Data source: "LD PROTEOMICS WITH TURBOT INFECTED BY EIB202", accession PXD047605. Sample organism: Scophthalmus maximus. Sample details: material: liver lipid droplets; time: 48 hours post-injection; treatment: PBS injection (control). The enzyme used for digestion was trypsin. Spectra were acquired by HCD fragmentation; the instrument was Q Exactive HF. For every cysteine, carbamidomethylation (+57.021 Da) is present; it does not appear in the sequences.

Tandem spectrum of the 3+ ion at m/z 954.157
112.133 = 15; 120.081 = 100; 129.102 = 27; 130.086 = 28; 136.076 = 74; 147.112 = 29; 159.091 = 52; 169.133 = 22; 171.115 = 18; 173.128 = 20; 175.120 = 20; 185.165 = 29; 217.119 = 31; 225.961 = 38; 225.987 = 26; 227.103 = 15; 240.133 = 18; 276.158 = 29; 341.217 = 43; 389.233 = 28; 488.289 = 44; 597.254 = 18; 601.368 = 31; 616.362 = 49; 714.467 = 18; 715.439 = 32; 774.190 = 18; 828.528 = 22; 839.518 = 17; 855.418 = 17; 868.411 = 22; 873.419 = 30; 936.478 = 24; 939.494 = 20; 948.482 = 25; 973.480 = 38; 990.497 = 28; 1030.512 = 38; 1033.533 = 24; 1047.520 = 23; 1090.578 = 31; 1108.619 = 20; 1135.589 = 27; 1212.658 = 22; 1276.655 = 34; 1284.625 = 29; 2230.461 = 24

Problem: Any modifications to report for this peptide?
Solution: Yes. Reportable: oxidation on M18.

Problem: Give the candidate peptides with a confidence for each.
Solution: LVQFLLSNPTNDGGQWDM(+15.99)LVNLIEK
Match probability: 0.99

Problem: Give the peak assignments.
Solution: {"F immonium": 120.081, "y1-H2O": 129.102, "y1-NH3": 130.086, "y1": 147.112, "W immonium": 159.091, "a2": 185.165, "y2": 276.158, "b3": 341.217, "y3": 389.233, "b4": 488.289, "b5": 601.368, "y5": 616.362, "b6": 714.467, "y6": 715.439, "y7": 828.528, "p-NH3 3+": 948.482, "y17 2+": 973.480, "y9": 1090.578, "y10-CH4SO": 1212.658, "y10": 1276.655}

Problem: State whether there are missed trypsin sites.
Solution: Zero.